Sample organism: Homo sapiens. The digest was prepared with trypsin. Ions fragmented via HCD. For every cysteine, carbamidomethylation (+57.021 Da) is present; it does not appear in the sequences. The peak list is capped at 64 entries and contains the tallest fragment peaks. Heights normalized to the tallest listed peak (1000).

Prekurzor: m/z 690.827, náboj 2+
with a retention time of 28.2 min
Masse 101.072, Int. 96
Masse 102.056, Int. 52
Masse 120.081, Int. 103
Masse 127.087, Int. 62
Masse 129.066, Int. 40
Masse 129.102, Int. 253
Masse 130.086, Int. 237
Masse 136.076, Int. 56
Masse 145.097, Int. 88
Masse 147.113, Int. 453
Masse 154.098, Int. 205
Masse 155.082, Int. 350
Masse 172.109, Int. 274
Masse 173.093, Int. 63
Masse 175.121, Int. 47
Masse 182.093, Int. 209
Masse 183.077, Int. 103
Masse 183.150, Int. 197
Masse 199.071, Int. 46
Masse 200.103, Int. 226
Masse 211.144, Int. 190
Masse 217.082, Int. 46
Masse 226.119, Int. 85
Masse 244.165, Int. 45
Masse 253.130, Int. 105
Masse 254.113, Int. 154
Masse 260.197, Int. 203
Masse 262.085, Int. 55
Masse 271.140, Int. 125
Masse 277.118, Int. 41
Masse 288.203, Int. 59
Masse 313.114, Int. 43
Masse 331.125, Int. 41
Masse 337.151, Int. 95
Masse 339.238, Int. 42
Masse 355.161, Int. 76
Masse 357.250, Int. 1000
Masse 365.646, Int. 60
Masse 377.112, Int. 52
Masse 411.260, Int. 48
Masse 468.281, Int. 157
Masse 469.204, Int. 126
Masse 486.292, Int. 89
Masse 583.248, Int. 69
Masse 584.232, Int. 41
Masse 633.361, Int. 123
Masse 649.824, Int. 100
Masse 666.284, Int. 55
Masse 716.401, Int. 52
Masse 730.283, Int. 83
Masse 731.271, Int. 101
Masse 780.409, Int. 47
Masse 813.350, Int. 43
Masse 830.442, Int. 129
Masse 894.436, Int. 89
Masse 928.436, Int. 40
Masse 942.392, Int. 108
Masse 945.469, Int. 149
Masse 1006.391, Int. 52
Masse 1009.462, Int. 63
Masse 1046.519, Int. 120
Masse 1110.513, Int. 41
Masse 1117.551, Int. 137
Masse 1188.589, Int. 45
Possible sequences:
  QAATDNM[Oxidation]FEPLK, probability 0.99
PTMs: oxidation on M7
Calculated mass: 1379.6391 Da
Backbone bonds with an ion: 9 of 11
Source protein: Dynein axonemal heavy chain 17 (DNAH17, Q9UFH2)
Protein positions: 1136-1147
Organism: Homo sapiens
Measured neutral mass: 1379.639 Da
Residues whose order the peaks leave open: Q1-A2, N6-M7
Fragment assignments: {"a1": 101.07, "Imm-E": 102.06, "Imm-F": 120.08, "y1-H2O": 129.10, "y1-NH3": 130.09, "int. AT-CO": 145.10, "y1": 147.11, "int. AT-H2O": 155.08, "a2": 172.11, "int. AT": 173.09, "b2-H2O": 182.09, "b2-NH3": 183.08, "int. PL-CO": 183.15, "int. TD-H2O": 199.07, "b2": 200.10, "int. PL": 211.14, "int. TD": 217.08, "b3-H2O": 253.13, "b3-NH3": 254.11, "y2": 260.20, "int. NM[Oxidation]": 262.09, "b3": 271.14, "int. FE": 277.12, "int. TDN-H2O": 313.11, "int. TDN": 331.13, "y3-H2O": 339.24, "b4-NH3": 355.16, "y3": 357.25, "int. DNM[Oxidation]": 377.11, "y4-H2O": 468.28, "b5-H2O": 469.20, "y4": 486.29, "b6-H2O": 583.25, "b6-NH3": 584.23, "y5": 633.36, "y6-CH4SO": 716.40, "b7-H2O": 730.28, "b7-NH3": 731.27, "y7-CH4SO": 830.44, "y7": 894.44, "y8-CH4SO": 945.47, "b9-H2O": 1006.39, "y8": 1009.46, "y9-CH4SO": 1046.52, "y9": 1110.51, "y10-CH4SO": 1117.55, "y11-CH4SO": 1188.59}